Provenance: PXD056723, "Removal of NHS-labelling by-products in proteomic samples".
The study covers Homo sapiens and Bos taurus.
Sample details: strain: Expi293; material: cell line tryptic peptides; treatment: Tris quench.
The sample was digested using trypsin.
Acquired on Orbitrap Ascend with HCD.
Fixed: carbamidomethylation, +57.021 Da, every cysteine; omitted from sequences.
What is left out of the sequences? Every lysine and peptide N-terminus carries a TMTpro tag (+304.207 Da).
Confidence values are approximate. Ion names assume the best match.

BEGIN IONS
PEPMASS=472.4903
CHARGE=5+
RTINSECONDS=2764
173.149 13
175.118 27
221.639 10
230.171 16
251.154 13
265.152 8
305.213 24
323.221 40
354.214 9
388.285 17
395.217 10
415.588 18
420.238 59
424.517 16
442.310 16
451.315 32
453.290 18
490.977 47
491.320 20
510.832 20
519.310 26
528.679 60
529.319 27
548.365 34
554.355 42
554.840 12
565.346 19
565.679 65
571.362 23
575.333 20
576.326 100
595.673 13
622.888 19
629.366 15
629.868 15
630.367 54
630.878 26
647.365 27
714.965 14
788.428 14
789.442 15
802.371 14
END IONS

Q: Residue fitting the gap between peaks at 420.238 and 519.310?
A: The observed gap, 99.072, agrees with the residue mass of valine (V), 99.068.

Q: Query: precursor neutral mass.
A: 2357.415 Da; that is (m/z − 1.00728) times 5.

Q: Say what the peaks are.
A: 451.315 -> y1 +K | 442.310 -> y2++ +K | 510.832 -> y3++ +H | 554.355 -> y4++ +S | 622.888 -> y5++ +H | 415.588 -> y5+++ | 453.290 -> y6+++ +L | 490.977 -> y7+++ +L | 528.679 -> y8+++ +I | 571.362 -> y9+++ +Q | 420.238 -> b1 +D | 519.310 -> b2 +V | 576.326 -> b3 +G | 647.365 -> b4 +A | 629.366 -> b4-H2O | 491.320 -> a2 | 305.213 -> cleaved tag

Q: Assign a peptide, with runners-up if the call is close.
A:
  DVGAQILLHSHKK (prob. 0.99)

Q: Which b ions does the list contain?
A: b1, b2, b3 and b4.

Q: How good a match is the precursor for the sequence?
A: Compared with the calculated m/z (472.4946), the error amounts to -9.0 ppm.

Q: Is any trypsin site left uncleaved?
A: Yes; the enzyme missed 1, after K12.